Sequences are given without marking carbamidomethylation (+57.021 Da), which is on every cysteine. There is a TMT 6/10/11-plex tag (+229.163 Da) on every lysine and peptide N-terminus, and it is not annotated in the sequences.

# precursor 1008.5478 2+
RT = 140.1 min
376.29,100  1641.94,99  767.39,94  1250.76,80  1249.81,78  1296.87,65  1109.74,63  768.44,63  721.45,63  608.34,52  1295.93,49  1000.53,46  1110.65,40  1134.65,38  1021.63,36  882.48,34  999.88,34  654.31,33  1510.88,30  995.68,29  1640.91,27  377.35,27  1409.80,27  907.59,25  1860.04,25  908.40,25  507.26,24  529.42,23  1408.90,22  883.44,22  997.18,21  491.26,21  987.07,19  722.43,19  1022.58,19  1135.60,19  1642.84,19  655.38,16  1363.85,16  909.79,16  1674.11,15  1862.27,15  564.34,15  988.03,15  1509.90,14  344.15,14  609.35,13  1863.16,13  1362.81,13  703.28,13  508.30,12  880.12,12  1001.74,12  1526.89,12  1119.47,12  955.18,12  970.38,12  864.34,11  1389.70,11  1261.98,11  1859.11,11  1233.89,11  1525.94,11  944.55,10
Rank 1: NYTLWNLDIYDK (almost certain)
Elemental formula: C89[13C]8H144N18[15N]2O26
Calculated mass: 2015.0770 Da
Precursor mass error: +2.0 ppm
Matched intensity: 60%
Protein match: Alpha-glucosidase 2 (PAPYR_2703, A0ABQ8UNW1)
Order not shown by the fragments: none
Fragment ions: 344.15 = b1; 376.29 = y1; 377.35 = y1 13C; 491.26 = y2; 507.26 = b2; 608.34 = b3; 609.35 = b3 13C; 654.31 = y3; 655.38 = y3 13C; 721.45 = b4; 722.43 = b4 13C; 767.39 = y4; 882.48 = y5; 883.44 = y5 13C; 907.59 = b5; 995.68 = y6; 999.88 = precursor-H2O++; 1000.53 = precursor-NH3++; 1021.63 = b6; 1022.58 = b6 13C; 1109.74 = y7; 1110.65 = y7 13C; 1134.65 = b7; 1135.60 = b7 13C; 1249.81 = b8; 1295.93 = y8; 1362.81 = b9; 1408.90 = y9; 1509.90 = y10; 1525.94 = b10; 1526.89 = b10 13C; 1640.91 = b11

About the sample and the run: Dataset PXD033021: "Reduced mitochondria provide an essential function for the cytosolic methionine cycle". The material is from Paratrimastix pyriformis. Recorded for this sample: material: cells; tmt channels: differential centrifugation subcellular fractions (LOPIT). Digestion of the proteins employed trypsin. The spectra come from Orbitrap Fusion, and fragmentation was by CID. Fragments were measured at unit resolution, so match them within 0.5 m/z.